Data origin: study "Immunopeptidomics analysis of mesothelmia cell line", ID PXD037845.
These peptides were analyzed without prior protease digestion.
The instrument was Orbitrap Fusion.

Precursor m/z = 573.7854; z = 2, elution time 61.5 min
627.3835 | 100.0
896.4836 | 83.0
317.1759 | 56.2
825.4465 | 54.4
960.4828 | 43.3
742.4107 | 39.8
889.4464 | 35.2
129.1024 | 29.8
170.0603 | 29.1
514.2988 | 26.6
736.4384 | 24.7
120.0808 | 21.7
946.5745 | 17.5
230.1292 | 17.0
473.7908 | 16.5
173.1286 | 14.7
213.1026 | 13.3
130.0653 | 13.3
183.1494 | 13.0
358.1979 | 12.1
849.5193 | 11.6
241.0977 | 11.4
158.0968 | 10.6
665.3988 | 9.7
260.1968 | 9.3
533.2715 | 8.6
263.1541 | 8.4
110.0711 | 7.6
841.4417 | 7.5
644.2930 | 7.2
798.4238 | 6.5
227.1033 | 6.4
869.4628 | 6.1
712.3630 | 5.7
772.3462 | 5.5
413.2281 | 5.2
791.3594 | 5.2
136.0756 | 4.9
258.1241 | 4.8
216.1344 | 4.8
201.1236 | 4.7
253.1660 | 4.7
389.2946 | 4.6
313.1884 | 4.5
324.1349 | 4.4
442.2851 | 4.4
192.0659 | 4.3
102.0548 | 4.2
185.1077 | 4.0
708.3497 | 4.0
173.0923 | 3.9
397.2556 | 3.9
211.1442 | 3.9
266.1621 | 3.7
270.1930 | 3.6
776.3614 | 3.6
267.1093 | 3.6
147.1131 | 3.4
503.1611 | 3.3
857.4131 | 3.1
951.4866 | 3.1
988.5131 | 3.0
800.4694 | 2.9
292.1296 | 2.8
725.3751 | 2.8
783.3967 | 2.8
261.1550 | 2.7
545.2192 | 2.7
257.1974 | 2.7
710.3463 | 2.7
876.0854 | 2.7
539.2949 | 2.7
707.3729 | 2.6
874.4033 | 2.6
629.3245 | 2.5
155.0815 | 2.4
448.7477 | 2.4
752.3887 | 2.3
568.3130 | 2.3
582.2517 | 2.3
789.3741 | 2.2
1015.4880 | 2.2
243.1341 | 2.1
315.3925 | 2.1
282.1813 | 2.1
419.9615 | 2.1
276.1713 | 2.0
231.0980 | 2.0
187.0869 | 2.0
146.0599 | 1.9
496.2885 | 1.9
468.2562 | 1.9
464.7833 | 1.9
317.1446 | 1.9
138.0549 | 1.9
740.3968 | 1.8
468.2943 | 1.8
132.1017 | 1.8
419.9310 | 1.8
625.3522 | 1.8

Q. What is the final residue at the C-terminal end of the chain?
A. L/I = leucine or isoleucine.

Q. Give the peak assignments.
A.
ion	m/z
immonium E	102.05
y1	132.10
a2	230.13
y2-H2O	243.13
b2	258.12
y3	358.20
y4-H2O	496.29
y4	514.30
y5	627.38
b6-CH4SO	725.38
y6	742.41
b6-NH3	772.35
b6	789.37
y7-CH4SO	825.45
y7	889.45
y8-CH4SO	896.48
y8	960.48

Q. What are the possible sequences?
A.
#1 WAM(+15.99)DLRPEL, probability 0.99

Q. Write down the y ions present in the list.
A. y1, y3, y4, y5, y6, y7 and y8.

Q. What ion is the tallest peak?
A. The ion y5 accounts for m/z 627.3835: the last 5 residues (LRPEL), charge 1+.

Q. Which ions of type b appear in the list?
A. b2 and b6.

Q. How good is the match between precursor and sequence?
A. Theoretical m/z = 573.7842, thus error = +2.0 ppm.